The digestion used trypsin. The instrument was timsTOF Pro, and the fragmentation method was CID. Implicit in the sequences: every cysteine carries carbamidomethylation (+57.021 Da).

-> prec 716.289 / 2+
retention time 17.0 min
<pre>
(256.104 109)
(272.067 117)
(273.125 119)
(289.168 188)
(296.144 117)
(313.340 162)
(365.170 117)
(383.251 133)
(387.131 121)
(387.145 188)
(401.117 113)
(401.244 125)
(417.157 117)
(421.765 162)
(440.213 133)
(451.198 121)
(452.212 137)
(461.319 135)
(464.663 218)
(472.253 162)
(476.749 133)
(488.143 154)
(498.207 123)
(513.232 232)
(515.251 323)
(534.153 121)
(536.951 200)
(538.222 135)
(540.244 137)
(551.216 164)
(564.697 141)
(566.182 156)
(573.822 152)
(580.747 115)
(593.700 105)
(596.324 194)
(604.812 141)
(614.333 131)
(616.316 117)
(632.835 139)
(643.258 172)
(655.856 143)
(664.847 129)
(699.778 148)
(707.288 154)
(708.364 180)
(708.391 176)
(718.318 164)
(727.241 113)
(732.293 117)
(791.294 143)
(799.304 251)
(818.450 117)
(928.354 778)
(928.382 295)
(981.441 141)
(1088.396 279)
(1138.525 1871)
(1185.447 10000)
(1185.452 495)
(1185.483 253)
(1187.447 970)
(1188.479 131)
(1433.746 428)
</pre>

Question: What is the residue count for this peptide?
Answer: Its length is 12 residues.

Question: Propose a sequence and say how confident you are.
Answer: FVPCETCSGSCK - 0.99

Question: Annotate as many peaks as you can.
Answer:
| m/z | ion |
|---|---|
| 451.198 | y4 |
| 538.222 | y5 |
| 707.288 | p-H2O++ |
| 799.304 | y7 |
| 928.354 | y8 |
| 1088.396 | y9 |
| 1185.447 | y10 |

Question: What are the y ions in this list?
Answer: y4, y5, y7, y8, y9 and y10.

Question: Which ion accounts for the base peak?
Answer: The signal at m/z 1185.447 corresponds to y10, namely the last 10 residues (PCETCSGSCK), charge 1+.